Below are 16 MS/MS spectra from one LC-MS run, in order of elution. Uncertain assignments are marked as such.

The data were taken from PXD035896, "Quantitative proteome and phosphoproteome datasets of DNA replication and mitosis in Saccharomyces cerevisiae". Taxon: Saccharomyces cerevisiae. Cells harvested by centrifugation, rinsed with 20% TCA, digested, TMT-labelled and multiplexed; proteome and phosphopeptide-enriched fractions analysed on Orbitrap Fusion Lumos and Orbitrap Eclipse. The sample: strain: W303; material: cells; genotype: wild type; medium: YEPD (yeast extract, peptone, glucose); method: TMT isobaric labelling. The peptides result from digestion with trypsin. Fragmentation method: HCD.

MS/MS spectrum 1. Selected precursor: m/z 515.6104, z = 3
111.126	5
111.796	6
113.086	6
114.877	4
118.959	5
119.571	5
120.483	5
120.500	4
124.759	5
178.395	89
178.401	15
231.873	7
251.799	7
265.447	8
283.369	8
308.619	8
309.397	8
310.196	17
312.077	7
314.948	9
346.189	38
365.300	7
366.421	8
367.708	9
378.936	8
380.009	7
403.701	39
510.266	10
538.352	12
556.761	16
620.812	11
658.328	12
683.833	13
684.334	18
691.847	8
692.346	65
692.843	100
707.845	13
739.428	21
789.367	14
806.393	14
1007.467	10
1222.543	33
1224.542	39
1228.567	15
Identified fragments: b3++ (346.19), b4++ (403.70), y2 (538.35), y4 (739.43), b4-NH3 (789.37), b4 (806.39), b6 (1007.47)
Best hit: (tmtpro)-RDDDSNSK(tmtpro)
ID confidence: very weak
Measured neutral mass: 1543.809 Da

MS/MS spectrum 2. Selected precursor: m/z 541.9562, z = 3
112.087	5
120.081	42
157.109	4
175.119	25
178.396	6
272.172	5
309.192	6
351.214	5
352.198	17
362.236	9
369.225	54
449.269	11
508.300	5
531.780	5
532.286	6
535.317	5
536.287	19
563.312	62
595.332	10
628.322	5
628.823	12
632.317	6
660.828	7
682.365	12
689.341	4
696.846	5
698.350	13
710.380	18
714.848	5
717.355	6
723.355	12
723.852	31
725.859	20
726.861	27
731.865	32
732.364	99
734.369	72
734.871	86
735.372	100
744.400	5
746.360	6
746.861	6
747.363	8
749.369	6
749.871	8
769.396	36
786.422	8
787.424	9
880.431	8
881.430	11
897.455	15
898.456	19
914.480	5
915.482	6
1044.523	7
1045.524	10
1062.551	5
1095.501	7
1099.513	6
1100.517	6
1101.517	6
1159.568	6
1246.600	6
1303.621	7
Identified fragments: Imm-R-NH3 (112.09), Imm-F (120.08), y1-H2O (157.11), y1 (175.12), y2 (272.17), y3-H2O (351.21), y3-NH3 (352.20), b1 (362.24), y3 (369.23), b2 (449.27), y4-NH3 (508.30), a3 (535.32), b3 (563.31), y5-NH3 (595.33), b9++ (628.32), y6-NH3 (682.37), b4 (710.38), y7-NH3 (769.40), y7 (786.42), y8-NH3 (897.46), y8 (914.48), y9-NH3 (1044.52)
Best hit: (tmtpro)-GSNFQSSSRPPR
ID confidence: very strong
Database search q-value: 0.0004; Measured neutral mass: 1622.847 Da

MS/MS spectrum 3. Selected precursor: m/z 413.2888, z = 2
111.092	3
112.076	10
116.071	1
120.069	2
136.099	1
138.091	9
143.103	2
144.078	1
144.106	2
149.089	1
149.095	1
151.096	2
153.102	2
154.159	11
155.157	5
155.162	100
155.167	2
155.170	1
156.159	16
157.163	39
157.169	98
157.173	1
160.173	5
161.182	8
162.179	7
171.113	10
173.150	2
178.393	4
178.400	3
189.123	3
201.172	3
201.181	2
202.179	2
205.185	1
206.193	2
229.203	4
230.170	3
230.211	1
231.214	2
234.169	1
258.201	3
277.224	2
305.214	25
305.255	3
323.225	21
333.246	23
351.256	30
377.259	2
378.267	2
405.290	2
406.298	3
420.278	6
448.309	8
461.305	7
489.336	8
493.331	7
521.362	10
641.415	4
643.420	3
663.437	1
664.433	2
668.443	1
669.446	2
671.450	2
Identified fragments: -
Best hit: no confident match
Measured neutral mass: 824.563 Da

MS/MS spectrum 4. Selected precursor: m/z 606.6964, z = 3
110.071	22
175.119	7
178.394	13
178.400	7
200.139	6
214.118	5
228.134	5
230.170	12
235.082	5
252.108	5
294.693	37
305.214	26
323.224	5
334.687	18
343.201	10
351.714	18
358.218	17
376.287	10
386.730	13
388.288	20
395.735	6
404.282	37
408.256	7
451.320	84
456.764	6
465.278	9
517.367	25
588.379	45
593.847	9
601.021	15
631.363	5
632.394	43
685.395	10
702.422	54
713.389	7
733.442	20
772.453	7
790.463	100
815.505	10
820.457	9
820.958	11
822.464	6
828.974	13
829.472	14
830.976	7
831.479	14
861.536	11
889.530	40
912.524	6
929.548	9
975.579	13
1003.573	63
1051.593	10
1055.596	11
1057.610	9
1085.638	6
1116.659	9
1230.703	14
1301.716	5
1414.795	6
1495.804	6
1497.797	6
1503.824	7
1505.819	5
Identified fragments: -
Best hit: none found
Measured neutral mass: 1817.067 Da

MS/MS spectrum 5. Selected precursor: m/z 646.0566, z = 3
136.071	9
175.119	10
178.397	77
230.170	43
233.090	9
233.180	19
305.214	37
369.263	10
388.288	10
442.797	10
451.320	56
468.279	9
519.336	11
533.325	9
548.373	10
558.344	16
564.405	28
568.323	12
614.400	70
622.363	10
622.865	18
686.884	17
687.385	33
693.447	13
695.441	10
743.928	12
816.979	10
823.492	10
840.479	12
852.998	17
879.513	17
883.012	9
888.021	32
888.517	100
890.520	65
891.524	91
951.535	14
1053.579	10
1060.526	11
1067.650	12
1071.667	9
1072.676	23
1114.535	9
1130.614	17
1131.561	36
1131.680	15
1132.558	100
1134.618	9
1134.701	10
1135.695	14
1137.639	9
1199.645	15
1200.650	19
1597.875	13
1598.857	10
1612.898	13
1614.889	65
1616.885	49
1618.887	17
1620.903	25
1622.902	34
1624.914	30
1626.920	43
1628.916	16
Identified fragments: intact tag (305.21), b1++ (369.26), b2++ (442.80), y1 (451.32), y2 (564.41), b5++ (622.36), b6++ (686.88), y3 (693.45), y5 (951.54), y7 (1199.65), y7 isotope (1200.65)
Best hit: (tmtpro)-K(tmtpro)FTEEELK(tmtpro)
ID confidence: strong
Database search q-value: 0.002; Measured neutral mass: 1935.148 Da

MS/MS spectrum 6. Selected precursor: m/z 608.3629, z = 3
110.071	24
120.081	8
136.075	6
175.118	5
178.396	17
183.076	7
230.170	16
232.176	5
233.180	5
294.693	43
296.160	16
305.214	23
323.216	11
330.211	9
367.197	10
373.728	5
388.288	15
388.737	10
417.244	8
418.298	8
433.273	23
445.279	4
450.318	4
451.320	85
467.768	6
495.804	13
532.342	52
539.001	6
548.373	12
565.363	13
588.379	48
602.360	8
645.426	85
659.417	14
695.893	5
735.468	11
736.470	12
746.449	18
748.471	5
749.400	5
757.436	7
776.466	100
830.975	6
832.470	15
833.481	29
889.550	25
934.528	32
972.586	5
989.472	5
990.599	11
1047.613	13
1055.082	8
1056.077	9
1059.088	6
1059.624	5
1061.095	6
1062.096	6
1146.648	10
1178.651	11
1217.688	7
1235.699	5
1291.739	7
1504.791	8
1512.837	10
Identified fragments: Imm-H (110.07), y2++ (294.69), intact tag (305.21), y3++ (330.21), y4++ (373.73), y5++ (417.24), b1 (433.27), y1 (451.32), y6++ (467.77), b2 (532.34), y2 (588.38), prec-H2O+++ (602.36), b3 (645.43), y3 (659.42), y4 (746.45), a4 (748.47), b4 (776.47), y5 (833.48), b5 (889.55), y6 (934.53), b6-H2O (972.59), b6 (990.60), y7 (1047.61), b7-H2O (1059.62), b8-H2O (1146.65), y8 (1178.65), b9-H2O (1217.69), b9 (1235.70), y9 (1291.74)
Best hit: (tmtpro)-QVLMITSSAHK(tmtpro)
ID confidence: very strong
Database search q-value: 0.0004; Measured neutral mass: 1822.067 Da

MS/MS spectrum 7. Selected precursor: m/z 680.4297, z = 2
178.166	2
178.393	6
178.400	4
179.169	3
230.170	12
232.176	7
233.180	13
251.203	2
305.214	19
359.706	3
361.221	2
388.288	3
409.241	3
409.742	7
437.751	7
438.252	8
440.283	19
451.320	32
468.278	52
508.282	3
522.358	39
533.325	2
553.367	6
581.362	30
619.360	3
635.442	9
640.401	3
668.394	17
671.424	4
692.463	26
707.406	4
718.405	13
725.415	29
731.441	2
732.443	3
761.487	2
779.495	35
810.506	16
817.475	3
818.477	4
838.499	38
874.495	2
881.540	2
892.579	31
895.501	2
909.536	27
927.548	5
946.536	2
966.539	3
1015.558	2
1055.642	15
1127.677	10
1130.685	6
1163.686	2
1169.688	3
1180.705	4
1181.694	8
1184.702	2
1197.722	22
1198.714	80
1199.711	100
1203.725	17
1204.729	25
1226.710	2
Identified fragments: intact tag (305.21), a1 (440.28), y1 (451.32), b1 (468.28), y2 (522.36), a2 (553.37), b2 (581.36), y3 (635.44), a3 (640.40), b3 (668.39), prec-H2O++ (671.42), y4 (692.46), b4-H2O (707.41), b4 (725.42), y5-H2O (761.49), y5 (779.50), a5 (810.51), b5 (838.50), a6 (881.54), y6 (892.58), b6 (909.54)
Best hit: (tmtpro)-YLSGIAK(tmtpro)
ID confidence: very strong
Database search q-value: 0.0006; Measured neutral mass: 1358.845 Da

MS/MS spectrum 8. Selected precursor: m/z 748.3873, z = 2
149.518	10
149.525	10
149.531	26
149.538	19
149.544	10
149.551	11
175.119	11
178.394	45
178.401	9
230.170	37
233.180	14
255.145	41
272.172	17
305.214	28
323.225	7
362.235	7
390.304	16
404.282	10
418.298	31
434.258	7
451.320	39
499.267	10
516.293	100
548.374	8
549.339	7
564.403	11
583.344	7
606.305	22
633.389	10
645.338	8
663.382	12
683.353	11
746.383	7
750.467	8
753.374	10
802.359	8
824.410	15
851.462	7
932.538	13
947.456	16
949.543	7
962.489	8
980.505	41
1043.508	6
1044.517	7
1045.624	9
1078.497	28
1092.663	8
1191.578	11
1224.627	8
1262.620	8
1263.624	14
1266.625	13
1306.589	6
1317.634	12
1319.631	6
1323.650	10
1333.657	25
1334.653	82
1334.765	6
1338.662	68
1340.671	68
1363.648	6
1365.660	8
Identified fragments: -
Best hit: unassigned
Measured neutral mass: 1494.760 Da

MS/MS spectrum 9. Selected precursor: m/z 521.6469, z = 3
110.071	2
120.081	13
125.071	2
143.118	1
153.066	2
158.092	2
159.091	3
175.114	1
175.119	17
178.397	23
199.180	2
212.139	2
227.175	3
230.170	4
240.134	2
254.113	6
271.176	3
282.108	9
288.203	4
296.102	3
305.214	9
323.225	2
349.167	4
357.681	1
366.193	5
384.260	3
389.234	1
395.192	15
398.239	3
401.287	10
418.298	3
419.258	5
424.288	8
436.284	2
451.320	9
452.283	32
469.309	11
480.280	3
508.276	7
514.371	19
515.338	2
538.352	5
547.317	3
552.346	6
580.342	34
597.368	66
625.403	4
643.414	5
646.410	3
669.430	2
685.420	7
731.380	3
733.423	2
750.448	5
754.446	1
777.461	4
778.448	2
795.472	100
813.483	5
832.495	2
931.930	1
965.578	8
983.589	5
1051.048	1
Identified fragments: -
Best hit: unidentified
Measured neutral mass: 1561.919 Da

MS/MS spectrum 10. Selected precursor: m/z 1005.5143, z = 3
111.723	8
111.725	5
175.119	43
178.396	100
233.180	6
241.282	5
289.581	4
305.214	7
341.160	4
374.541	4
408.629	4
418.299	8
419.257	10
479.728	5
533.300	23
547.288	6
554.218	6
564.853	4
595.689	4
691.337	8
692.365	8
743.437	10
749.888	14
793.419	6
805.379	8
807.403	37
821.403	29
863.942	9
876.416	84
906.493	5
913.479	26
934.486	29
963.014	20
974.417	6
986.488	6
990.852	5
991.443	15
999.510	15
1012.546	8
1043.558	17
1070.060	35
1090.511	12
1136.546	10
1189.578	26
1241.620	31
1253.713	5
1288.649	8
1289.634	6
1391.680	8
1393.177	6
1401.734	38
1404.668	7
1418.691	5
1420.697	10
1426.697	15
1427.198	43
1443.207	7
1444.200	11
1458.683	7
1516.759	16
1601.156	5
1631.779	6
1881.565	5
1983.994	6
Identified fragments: y1 (175.12), intact tag (305.21), b1 (419.26), b2 (533.30), y5 (547.29), y7 (691.34), b4 (743.44), b10++ (749.89), y8 (805.38), b11++ (807.40), b12++ (863.94), y9 (876.42), b13++ (913.48), b14++ (963.01), y10-NH3 (974.42), y19++ (986.49), y10 (991.44), prec-H2O+++ (999.51), b15++ (1012.55), b6 (1043.56), b16++ (1070.06), y11 (1090.51), y21++ (1136.55), y12 (1189.58), y23++ (1241.62), y13 (1288.65), y24-H2O++ (1289.63), y14 (1401.73), b24++ (1420.70), y15 (1516.76), y16 (1631.78)
Best hit: (tmtpro)-NNPLWNPSRDDLVVVDANSGGSLDR
ID confidence: very strong
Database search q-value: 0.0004; Measured neutral mass: 3013.521 Da

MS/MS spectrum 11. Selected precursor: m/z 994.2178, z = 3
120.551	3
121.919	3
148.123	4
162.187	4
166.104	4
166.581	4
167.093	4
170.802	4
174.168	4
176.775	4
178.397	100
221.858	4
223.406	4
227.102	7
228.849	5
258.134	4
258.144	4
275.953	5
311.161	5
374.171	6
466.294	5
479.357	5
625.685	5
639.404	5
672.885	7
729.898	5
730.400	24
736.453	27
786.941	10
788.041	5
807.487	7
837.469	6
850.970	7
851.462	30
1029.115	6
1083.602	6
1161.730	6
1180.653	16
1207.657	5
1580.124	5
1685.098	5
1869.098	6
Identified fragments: int. PEF (374.17), y3 (639.40), b6++ (672.89), b7++ (730.40), y4 (736.45), b8++ (786.94), y5 (807.49), b9++ (851.46), y7 (1083.60), y8 (1180.65)
Best hit: (tmtpro)-K(tmtpro)YELSDDIEVPEFAPSTK(tmtpro)
ID confidence: very strong
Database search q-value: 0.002; Measured neutral mass: 2979.632 Da

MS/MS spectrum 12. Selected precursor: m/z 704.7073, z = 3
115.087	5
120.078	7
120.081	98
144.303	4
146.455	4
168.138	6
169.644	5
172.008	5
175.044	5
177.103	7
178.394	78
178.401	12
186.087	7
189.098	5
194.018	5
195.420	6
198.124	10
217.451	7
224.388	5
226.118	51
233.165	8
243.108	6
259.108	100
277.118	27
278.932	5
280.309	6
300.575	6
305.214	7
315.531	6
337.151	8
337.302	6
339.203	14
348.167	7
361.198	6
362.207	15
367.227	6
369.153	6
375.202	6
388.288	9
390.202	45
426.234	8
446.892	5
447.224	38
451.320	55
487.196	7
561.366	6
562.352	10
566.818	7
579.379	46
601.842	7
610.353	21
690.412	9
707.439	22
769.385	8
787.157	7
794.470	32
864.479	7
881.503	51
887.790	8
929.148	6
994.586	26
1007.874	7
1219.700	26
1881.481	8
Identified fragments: Imm-F (120.08), int. GQ (186.09), int. QP-CO (198.12), int. QP (226.12), int. GGQ (243.11), b2-H2O (259.11), b2 (277.12), intact tag (305.21), int. PQL (339.20), a3 (362.21), int. LGFG (375.20), b3 (390.20), int. PQLS (426.23), b4 (447.22), y1 (451.32), y2-H2O (561.37), y2-NH3 (562.35), y2 (579.38), y8-NH3++ (601.84), y8++ (610.35), y3-NH3 (690.41), y3 (707.44), y4 (794.47), y5-NH3 (864.48), y5 (881.50), y6 (994.59), y8 (1219.70)
Best hit: (ac)-SFLGFGGGQPQLSSQQK(tmtpro)
ID confidence: very strong
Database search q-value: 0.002; Measured neutral mass: 2111.100 Da

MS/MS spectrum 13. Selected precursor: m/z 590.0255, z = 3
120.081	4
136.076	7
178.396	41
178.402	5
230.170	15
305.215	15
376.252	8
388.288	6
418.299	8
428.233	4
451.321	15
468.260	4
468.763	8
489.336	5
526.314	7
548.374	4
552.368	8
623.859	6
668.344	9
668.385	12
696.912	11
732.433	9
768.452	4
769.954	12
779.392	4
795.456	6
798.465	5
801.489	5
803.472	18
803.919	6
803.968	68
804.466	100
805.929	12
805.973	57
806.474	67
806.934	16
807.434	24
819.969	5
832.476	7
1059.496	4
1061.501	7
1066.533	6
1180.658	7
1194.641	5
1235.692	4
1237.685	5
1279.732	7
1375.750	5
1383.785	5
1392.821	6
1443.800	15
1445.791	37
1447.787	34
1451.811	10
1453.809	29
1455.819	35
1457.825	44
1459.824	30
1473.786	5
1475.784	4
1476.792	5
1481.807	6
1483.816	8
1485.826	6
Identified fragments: -
Best hit: unidentified
Measured neutral mass: 1767.055 Da

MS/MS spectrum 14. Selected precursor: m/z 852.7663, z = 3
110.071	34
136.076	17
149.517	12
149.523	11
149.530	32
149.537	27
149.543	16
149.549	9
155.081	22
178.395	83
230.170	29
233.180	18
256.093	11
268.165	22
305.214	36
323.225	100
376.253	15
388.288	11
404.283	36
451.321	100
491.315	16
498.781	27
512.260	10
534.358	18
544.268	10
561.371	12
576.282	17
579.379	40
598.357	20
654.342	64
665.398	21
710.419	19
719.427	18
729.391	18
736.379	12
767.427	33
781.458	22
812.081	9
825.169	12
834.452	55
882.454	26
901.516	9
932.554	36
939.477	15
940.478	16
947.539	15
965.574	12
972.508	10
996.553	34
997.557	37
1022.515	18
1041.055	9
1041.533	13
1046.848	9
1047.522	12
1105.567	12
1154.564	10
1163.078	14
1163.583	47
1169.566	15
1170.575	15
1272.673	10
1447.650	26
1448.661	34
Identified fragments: Imm-Y (136.08), int. IPG (268.17), intact tag (305.21), b1 (376.25), y1 (451.32), y6++ (498.78), y2-CH4SO (534.36), y2 (598.36), b3 (654.34), y3-CH4SO (665.40), y3 (729.39), b4 (767.43), b5 (882.45), y6-CH4SO (932.55), b6 (939.48), b6 isotope (940.48), y6 (996.55), y6 isotope (997.56), b7-H2O (1022.52), b8 (1169.57), b8 isotope (1170.58), b10 (1447.65), b10 isotope (1448.66)
Best hit: (tmtpro)-AYDLDGTEYDIPGLMM(ox)K(tmtpro)
ID confidence: very strong
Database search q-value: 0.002; Measured neutral mass: 2555.277 Da

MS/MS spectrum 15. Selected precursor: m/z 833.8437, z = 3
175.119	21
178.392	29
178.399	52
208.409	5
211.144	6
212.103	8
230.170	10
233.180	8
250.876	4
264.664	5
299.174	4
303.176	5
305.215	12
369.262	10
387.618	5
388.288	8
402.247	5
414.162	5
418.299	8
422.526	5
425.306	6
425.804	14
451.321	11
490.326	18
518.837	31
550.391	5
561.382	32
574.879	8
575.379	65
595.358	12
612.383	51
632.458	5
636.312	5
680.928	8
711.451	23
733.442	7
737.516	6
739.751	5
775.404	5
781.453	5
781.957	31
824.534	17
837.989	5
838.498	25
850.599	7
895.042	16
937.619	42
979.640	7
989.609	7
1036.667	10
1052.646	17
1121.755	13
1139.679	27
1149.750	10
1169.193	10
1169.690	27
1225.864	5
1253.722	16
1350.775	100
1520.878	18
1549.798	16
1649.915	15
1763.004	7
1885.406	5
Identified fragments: y1 (175.12), int. LP (211.14), int. PN (212.10), y2 (303.18), intact tag (305.22), b1++ (369.26), y3 (402.25), int. PNSD (414.16), b2++ (425.80), b3++ (490.33), b4++ (518.84), b5++ (575.38), y5-NH3 (595.36), y5 (612.38), b7++ (680.93), y6 (711.45), b1 (737.52), b9++ (781.96), y7 (824.53), b10++ (838.50), b2 (850.60), b11++ (895.04), y8 (937.62), b3 (979.64), b4 (1036.67), y9 (1052.65), a5 (1121.76), y10 (1139.68), b5 (1149.75), y11 (1253.72), y12 (1350.78), y14 (1520.88), y15 (1649.92), y16 (1763.00)
Best hit: (tmtpro)-K(tmtpro)LEGLPNSDLIVPLVQR
ID confidence: very strong
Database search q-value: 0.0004; Measured neutral mass: 2498.509 Da

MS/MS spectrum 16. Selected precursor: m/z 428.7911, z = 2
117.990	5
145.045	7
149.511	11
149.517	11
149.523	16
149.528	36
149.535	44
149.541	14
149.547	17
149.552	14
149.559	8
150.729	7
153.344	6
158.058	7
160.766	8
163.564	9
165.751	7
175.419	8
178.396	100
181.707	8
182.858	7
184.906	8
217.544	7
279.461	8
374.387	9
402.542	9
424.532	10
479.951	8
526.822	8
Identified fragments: -
Best hit: none found
Measured neutral mass: 855.568 Da